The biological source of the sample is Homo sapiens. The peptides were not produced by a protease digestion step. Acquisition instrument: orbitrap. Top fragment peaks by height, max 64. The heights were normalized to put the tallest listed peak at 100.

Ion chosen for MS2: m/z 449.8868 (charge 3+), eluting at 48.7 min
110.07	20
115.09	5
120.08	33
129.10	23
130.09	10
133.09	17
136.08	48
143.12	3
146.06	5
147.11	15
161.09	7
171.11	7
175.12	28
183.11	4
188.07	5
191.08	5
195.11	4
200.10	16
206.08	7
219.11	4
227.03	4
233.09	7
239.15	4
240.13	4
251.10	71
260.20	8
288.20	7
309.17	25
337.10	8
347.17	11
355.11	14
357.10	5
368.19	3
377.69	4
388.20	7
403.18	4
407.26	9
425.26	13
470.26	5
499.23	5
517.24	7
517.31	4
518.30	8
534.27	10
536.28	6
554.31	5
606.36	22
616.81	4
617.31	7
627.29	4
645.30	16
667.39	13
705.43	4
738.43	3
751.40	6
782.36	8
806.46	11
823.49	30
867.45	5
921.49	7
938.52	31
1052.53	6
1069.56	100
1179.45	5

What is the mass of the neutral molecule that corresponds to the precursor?
1346.639 Da = 3 × (m/z − 1.00728).

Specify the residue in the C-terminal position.
Arginine, written R.

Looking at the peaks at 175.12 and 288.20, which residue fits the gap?
Measured gap 113.08 versus residue mass 113.08: a match to leucine or isoleucine (L/I).

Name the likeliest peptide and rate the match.
DYMDRLEHLR (0.99)

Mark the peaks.
110.07 immonium H, 136.08 immonium Y, 175.12 y1, 251.10 a2, 288.20 y2, 403.18 int MDR, 425.26 y3, 554.31 y4, 616.81 y9^2, 667.39 y5, 806.46 y6-NH3, 823.49 y6, 921.49 y7-NH3, 938.52 y7, 1052.53 y8-NH3, 1069.56 y8
Apparently also in the isolation window: KQMEQVAQFLK (3+, m/z 450.58): 147.11 y1, 260.20 y2, 388.20 b3, 407.26 y3, 517.24 b4, 606.36 y5, 645.30 b5, 705.43 y6